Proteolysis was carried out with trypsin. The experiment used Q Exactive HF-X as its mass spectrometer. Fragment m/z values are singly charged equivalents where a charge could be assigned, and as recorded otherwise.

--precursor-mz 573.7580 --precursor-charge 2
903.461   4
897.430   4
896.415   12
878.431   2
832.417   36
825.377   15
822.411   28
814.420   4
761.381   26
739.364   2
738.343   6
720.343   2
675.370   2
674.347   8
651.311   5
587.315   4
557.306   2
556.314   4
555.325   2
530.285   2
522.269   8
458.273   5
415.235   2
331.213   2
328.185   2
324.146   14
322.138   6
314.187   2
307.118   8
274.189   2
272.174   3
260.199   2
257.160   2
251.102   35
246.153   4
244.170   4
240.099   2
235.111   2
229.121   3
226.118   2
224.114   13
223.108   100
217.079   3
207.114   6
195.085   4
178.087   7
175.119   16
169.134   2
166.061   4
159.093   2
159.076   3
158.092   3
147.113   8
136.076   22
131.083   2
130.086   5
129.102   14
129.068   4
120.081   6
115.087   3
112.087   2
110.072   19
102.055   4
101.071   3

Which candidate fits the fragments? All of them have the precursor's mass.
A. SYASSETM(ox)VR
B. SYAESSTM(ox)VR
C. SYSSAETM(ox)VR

SYASSETM(ox)VR, candidate A.

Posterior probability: 99%
What each peak is: 223.108 is a2; 832.417 is y8-CH4SO; 251.102 is b2; 761.381 is y7-CH4SO; 136.076 is imm Y; 175.119 is y1; 825.377 is y7; 896.415 is y8; 674.347 is y6-CH4SO; 522.269 is y4; 738.343 is y6; 322.138 is b3; 458.273 is y4-CH4SO; 651.311 is y5; 102.055 is imm E; 587.315 is y5-CH4SO; 158.092 is y1-NH3; 159.076 is internal-AS; 257.160 is y2-NH3; 274.189 is y2; 131.083 is internal-AS-CO; 720.343 is y6-H2O; 112.087 is imm R-NH3